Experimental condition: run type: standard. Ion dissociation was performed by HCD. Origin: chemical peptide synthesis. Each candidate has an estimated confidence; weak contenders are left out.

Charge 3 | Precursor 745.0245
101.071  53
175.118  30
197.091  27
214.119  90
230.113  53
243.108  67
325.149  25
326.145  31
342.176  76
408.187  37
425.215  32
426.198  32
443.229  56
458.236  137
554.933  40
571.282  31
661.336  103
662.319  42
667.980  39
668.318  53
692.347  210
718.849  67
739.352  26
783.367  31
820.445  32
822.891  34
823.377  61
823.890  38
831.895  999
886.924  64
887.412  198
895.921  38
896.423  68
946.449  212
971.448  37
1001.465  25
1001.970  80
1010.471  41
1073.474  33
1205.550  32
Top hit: VNQTQPEDTSGQQKPHPGER - confident, 99%
Modified residues: none | Theoretical neutral mass: 2232.0519 Da | Precursor error: -0.1 ppm | Backbone bonds with an ion: 11 of 19
Fragment annotation: y1 175.12, y4 458.24, y6 692.35, y7 820.45, y12^2 661.34, y13^2 718.85, y14^2 783.37, y15^2 831.90, y16^2 895.92, y17^2 946.45, y18^2 1010.47, b2 214.12, b3 342.18, b4 443.23, b5 571.28, y15-H2O^2 822.89, y15-NH3^2 823.38, y16-H2O^2 886.92, y16-NH3^2 887.41, y18-H2O^2 1001.47, y18-NH3^2 1001.97, b2-NH3 197.09, b3-NH3 325.15, b4-H2O 425.22, b4-NH3 426.20, precursor-NH3^3 739.35, internal QT 230.11, internal NQ 243.11, Q immonium 101.07, y16^2 iso1 896.42